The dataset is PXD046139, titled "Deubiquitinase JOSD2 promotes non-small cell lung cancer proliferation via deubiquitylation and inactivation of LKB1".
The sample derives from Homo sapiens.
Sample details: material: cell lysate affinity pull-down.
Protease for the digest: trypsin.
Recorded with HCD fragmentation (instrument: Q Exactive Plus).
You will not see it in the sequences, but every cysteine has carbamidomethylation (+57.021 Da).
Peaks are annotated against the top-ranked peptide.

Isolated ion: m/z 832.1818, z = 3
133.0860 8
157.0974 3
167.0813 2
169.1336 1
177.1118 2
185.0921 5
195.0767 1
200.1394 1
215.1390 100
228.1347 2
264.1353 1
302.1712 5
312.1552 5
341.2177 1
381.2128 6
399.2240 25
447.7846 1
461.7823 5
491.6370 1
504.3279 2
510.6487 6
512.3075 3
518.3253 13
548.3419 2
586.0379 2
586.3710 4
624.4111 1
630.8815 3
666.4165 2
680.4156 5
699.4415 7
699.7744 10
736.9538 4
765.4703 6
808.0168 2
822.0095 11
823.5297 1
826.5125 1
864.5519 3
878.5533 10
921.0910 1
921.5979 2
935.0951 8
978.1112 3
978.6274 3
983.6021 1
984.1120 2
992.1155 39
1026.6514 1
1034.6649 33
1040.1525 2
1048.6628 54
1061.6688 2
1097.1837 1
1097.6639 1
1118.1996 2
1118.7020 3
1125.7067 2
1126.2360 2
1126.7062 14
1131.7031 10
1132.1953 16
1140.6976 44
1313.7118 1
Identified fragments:
mz,ion
215.1390,y2
1048.6628,b19(2+)
1140.6976,b21(2+)
992.1155,b18(2+)
399.2240,y4
1132.1953,b21-NH3(2+)
518.3253,b9(2+)
822.0095,b15(2+)
1131.7031,b21-H2O(2+)
878.5533,b16(2+)
935.0951,b17(2+)
765.4703,b14(2+)
381.2128,y4-H2O
185.0921,internal-PS
680.4156,b12(2+)
461.7823,b8(2+)
302.1712,y3
736.9538,b13(2+)
512.3075,y5
630.8815,b11(2+)
157.0974,internal-PS-CO
984.1120,b18-NH3(2+) isotope
1040.1525,b19-NH3(2+)
167.0813,internal-PS-H2O
228.1347,internal-QV
1097.1837,b20(2+)
983.6021,b18-NH3(2+)
341.2177,internal-QVL
200.1394,internal-QV-CO
Match: RRPLSQLALPQVLGLILNLPSPV, confident
Modified residues: none; Formula: C115H200N32O29; Explained intensity: 74%; Bonds covered: 13 of 22; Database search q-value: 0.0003; Protein match: Josephin-2 (JOSD2, Q8TAC2); Location: 90-112; Neutral mass: 2493.524 Da